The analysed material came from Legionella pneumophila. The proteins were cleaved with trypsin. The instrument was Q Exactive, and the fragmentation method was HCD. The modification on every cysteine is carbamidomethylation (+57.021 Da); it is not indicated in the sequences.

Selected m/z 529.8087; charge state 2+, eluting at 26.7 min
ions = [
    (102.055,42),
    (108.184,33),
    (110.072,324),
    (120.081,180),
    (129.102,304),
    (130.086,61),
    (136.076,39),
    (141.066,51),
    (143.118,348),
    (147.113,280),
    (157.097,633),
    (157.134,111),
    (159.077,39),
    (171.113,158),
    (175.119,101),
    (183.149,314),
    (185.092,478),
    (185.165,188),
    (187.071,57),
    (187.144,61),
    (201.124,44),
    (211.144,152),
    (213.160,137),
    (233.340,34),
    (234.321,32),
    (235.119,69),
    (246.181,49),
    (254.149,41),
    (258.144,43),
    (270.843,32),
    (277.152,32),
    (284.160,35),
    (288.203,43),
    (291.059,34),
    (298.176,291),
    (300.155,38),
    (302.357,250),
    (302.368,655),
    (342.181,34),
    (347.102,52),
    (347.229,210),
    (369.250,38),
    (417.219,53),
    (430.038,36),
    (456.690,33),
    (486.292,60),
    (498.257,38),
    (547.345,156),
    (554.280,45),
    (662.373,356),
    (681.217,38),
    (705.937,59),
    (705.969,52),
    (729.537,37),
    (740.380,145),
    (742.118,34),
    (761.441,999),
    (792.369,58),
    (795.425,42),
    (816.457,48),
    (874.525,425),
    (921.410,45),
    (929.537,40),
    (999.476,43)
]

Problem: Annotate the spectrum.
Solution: 147.113 (y1), 246.181 (y2), 347.229 (y3), 547.345 (y5), 662.373 (y6), 761.441 (y7), 874.525 (y8), 486.292 (y9 2+), 185.092 (b2), 298.176 (b3), 129.102 (y1-H2O), 130.086 (y1-NH3), 795.425 (b8-H2O), 157.097 (a2), 183.149 (int PI-CO), 185.165 (int IV-CO), 201.124 (int SI), 211.144 (int PI), 213.160 (int IV)

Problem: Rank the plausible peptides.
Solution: SPIVDSITVK (prob. 0.99)

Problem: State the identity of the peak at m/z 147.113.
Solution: At m/z 147.113 the ion is y1, which denotes the last residue (K), charge 1+.